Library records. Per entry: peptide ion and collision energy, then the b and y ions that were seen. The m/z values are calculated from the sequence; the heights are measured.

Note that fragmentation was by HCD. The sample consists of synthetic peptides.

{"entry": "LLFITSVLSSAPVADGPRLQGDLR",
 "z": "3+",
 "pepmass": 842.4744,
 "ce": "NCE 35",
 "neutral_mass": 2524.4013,
 "peak_list": {"175.119": [438, "y1"], "227.175": [622, "b2"], "288.203": [999, "y2"], "351.201": [72, "y6²⁺"], "374.244": [333, "b3"], "506.288": [814, "y9²⁺"], "697.381": [156, "y13²⁺"], "732.900": [133, "y14²⁺"], "776.416": [106, "y15²⁺"], "819.932": [404, "y16²⁺"], "876.474": [527, "y17²⁺"], "926.008": [124, "y18²⁺"], "969.524": [263, "y19²⁺"], "1011.569": [150, "y9"], "1020.048": [249, "y20²⁺"], "1076.590": [107, "y21²⁺"]}}

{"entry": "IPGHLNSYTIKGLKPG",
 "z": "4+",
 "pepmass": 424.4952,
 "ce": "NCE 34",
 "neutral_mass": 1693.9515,
 "peak_list": {"173.092": [999, "y2"], "211.144": [48, "b2"], "300.197": [61, "y6²⁺"], "301.187": [124, "y3"], "356.739": [41, "y7²⁺"], "405.224": [123, "b4"], "471.293": [250, "y5"], "476.605": [111, "y13³⁺"], "495.612": [72, "y14³⁺"], "527.963": [149, "y15³⁺"], "532.311": [99, "y10²⁺"], "589.332": [79, "y11²⁺"], "599.388": [211, "y6"], "645.874": [54, "y12²⁺"], "712.472": [53, "y7"], "983.495": [36, "b9"]}}

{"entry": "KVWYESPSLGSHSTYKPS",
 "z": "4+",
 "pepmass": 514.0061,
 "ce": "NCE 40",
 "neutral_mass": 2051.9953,
 "peak_list": {"106.050": [92, "y1"], "203.103": [999, "y2"], "228.171": [37, "b2"], "331.198": [50, "y3"], "410.203": [46, "y7²⁺"], "414.250": [66, "b3"], "420.879": [43, "y12³⁺"], "453.719": [31, "y8²⁺"], "482.230": [113, "y9²⁺"], "538.772": [41, "y10²⁺"], "577.313": [178, "b4"], "582.288": [64, "y11²⁺"], "595.309": [68, "y5"], "630.815": [46, "y12²⁺"], "682.341": [50, "y6"], "706.356": [130, "b5"], "793.388": [64, "b6"], "819.400": [23, "y7"], "820.384": [17, "y15²⁺"], "963.453": [22, "y9"], "977.473": [21, "b8"]}}

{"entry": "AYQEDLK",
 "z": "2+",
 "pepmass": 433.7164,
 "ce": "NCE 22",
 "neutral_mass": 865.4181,
 "peak_list": {"147.113": [48, "y1"], "235.108": [362, "b2"], "260.197": [64, "y2"], "316.666": [92, "y5²⁺"], "363.166": [52, "b3"], "375.224": [47, "y3"], "398.198": [239, "y6²⁺"], "492.209": [8, "b4"], "504.266": [244, "y4"], "607.236": [18, "b5"], "632.325": [999, "y5"], "720.320": [5, "b6"], "795.388": [89, "y6"]}}

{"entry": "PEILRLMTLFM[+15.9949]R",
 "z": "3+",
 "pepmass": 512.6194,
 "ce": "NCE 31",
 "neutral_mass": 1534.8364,
 "peak_list": {"175.119": [42, "y1"], "227.103": [338, "b2"], "235.115": [9, "y3²⁺"], "291.657": [10, "y4²⁺"], "305.190": [60, "b5²⁺"], "322.154": [13, "y2"], "340.187": [44, "b3"], "361.732": [60, "b6²⁺"], "427.252": [48, "b7²⁺"], "453.271": [10, "b4"], "469.223": [81, "y3"], "477.776": [55, "b8²⁺"], "534.318": [25, "b9²⁺"], "542.294": [43, "y8²⁺"], "582.307": [57, "y4"], "598.836": [230, "y9²⁺"], "609.372": [21, "b5"], "655.378": [916, "y10²⁺"], "683.354": [94, "y5"], "719.899": [999, "y11²⁺"], "722.456": [43, "b6"], "814.395": [15, "y6"], "853.496": [23, "b7"], "927.479": [23, "y7"], "954.544": [40, "b8"], "1067.628": [20, "b9"]}}

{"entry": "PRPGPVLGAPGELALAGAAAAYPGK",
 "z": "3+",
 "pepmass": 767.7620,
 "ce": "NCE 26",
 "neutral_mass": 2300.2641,
 "peak_list": {"147.113": [47, "y1"], "204.134": [49, "y2"], "254.161": [138, "b2"], "301.187": [778, "y3"], "359.224": [8, "b7²⁺"], "387.735": [55, "b8²⁺"], "423.253": [44, "b9²⁺"], "438.732": [11, "y10²⁺"], "464.250": [212, "y4"], "471.780": [14, "b10²⁺"], "495.274": [32, "y11²⁺"], "500.290": [22, "b11²⁺"], "530.793": [9, "y12²⁺"], "535.287": [110, "y5"], "564.812": [381, "b12²⁺"], "604.357": [45, "b6"], "606.325": [162, "y6"], "621.354": [539, "b13²⁺"], "656.872": [999, "b14²⁺"], "677.362": [194, "y7"], "713.414": [523, "b15²⁺"], "717.441": [58, "b7"], "728.893": [145, "y16²⁺"], "748.399": [152, "y8"], "748.933": [397, "b16²⁺"], "764.412": [12, "y17²⁺"], "774.462": [32, "b8"], "777.444": [117, "b17²⁺"], "805.420": [788, "y9"], "812.962": [108, "b18²⁺"], "845.499": [273, "b9"], "848.481": [98, "b19²⁺"], "876.457": [531, "y10"], "883.999": [66, "b20²⁺"], "919.518": [82, "b21²⁺"], "989.541": [206, "y11"], "999.573": [16, "b11"], "1001.049": [46, "b22²⁺"], "1024.562": [16, "y23²⁺"], "1060.579": [127, "y12"], "1128.616": [84, "b12"], "1173.663": [28, "y13"], "1241.700": [36, "b13"], "1312.737": [69, "b14"], "1456.779": [18, "y16"]}}

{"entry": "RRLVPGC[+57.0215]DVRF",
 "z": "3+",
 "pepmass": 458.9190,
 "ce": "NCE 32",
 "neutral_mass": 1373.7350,
 "peak_list": {"157.108": [29, "b2²⁺"], "166.086": [52, "y1"], "213.650": [28, "b3²⁺"], "263.185": [32, "b4²⁺"], "311.711": [10, "b5²⁺"], "313.210": [8, "b2"], "322.187": [14, "y2"], "340.222": [14, "b6²⁺"], "348.660": [5, "y5²⁺"], "420.237": [34, "b7²⁺"], "421.256": [413, "y3"], "425.697": [102, "y7²⁺"], "426.294": [4, "b3"], "477.751": [999, "b8²⁺"], "525.362": [13, "b4"], "527.285": [34, "b9²⁺"], "536.283": [47, "y4"], "609.824": [2, "y10²⁺"], "696.313": [30, "y5"], "753.335": [71, "y6"], "850.388": [80, "y7"], "949.456": [9, "y8"], "1062.540": [4, "y9"]}}

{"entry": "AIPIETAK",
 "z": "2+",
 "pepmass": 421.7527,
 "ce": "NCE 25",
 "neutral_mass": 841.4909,
 "peak_list": {"147.113": [17, "y1"], "185.128": [108, "b2"], "218.150": [2, "y2"], "282.181": [1, "b3"], "319.198": [11, "y3"], "329.692": [999, "y6²⁺"], "386.234": [2, "y7²⁺"], "448.240": [44, "y4"], "561.324": [33, "y5"], "658.377": [399, "y6"]}}

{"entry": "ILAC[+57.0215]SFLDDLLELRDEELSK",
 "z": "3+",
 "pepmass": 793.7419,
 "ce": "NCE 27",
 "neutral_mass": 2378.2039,
 "peak_list": {"147.113": [16, "y1"], "227.175": [402, "b2"], "234.145": [36, "y2"], "298.213": [110, "b3"], "347.229": [23, "y3"], "458.243": [28, "b4"], "476.271": [15, "y4"], "495.267": [9, "y8²⁺"], "559.788": [14, "y9²⁺"], "605.314": [19, "y5"], "616.330": [8, "y10²⁺"], "672.872": [20, "y11²⁺"], "692.344": [15, "b6"], "730.386": [36, "y12²⁺"], "787.899": [94, "y13²⁺"], "844.441": [159, "y14²⁺"], "876.442": [11, "y7"], "917.975": [187, "y15²⁺"], "952.477": [18, "b16²⁺"], "961.491": [439, "y16²⁺"], "989.526": [15, "y8"], "1041.507": [357, "y17²⁺"], "1077.025": [999, "y18²⁺"], "1118.569": [10, "y9"], "1133.567": [110, "y19²⁺"], "1344.737": [11, "y11"], "1459.764": [7, "y12"], "1574.791": [9, "y13"]}}

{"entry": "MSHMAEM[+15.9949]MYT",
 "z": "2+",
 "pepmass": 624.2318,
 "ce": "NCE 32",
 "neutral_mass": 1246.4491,
 "peak_list": {"120.066": [198, "y1"], "219.080": [7, "b2"], "283.129": [293, "y2"], "344.133": [17, "b6²⁺"], "356.139": [255, "b3"], "414.169": [8, "y3"], "417.651": [543, "b7²⁺"], "483.171": [44, "b8²⁺"], "487.179": [175, "b4"], "558.216": [177, "b5"], "687.259": [336, "b6"], "834.294": [999, "b7"], "965.335": [519, "b8"], "1128.398": [24, "b9"]}}

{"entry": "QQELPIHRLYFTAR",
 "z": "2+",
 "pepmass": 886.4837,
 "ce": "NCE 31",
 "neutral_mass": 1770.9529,
 "peak_list": {"175.119": [999, "y1"], "246.156": [79, "y2"], "257.124": [138, "b2"], "386.167": [289, "b3"], "499.251": [114, "b4"], "637.362": [286, "y10²⁺"], "657.336": [82, "y5"], "693.904": [862, "y11²⁺"], "758.425": [190, "y12²⁺"], "770.420": [210, "y6"], "799.428": [98, "b13²⁺"], "822.454": [189, "y13²⁺"], "1002.548": [97, "b8"], "1597.849": [160, "b13"]}}

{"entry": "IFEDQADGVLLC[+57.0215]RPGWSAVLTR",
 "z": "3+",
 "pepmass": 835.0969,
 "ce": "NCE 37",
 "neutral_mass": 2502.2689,
 "peak_list": {"175.119": [299, "y1"], "261.160": [203, "b2"], "276.167": [35, "y2"], "389.251": [37, "y3"], "559.356": [43, "y5"], "571.825": [35, "y10²⁺"], "646.388": [56, "y6"], "651.840": [59, "y11²⁺"], "708.382": [128, "y12²⁺"], "764.924": [261, "y13²⁺"], "814.459": [62, "y14²⁺"], "832.468": [46, "y7"], "842.969": [999, "y15²⁺"], "900.483": [219, "y16²⁺"], "936.001": [267, "y17²⁺"], "986.542": [395, "y9"], "1000.031": [230, "y18²⁺"], "1057.544": [238, "y19²⁺"], "1058.020": [177, "b19²⁺"], "1122.066": [180, "y20²⁺"], "1195.600": [73, "y21²⁺"]}}

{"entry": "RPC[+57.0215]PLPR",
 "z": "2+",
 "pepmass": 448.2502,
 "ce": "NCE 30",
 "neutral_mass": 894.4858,
 "peak_list": {"175.119": [999, "y1"], "254.161": [129, "b2"], "256.126": [80, "b4²⁺"], "272.172": [225, "y2"], "312.668": [58, "b5²⁺"], "370.200": [76, "y6²⁺"], "414.192": [82, "b3"], "482.309": [244, "y4"], "511.245": [82, "b4"], "624.329": [624, "b5"], "642.339": [173, "y5"], "721.381": [170, "b6"], "739.392": [643, "y6"]}}

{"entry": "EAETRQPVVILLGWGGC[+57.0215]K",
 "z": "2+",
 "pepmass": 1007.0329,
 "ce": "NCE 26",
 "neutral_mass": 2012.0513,
 "peak_list": {"147.113": [90, "y1"], "307.143": [110, "y2"], "364.165": [101, "y3"], "421.186": [642, "y4"], "607.266": [309, "y5"], "664.287": [999, "y6"], "715.337": [300, "b6"], "777.371": [471, "y7"], "825.454": [84, "b15²⁺"], "842.472": [960, "y15²⁺"], "890.455": [569, "y8"], "906.993": [114, "y16²⁺"], "911.458": [91, "b8"], "942.512": [425, "y17²⁺"], "1003.539": [407, "y9"], "1010.527": [494, "b9"], "1102.608": [125, "y10"], "1123.611": [619, "b10"], "1236.695": [430, "b11"], "1298.729": [272, "y12"], "1349.779": [636, "b12"], "1426.787": [115, "y13"]}}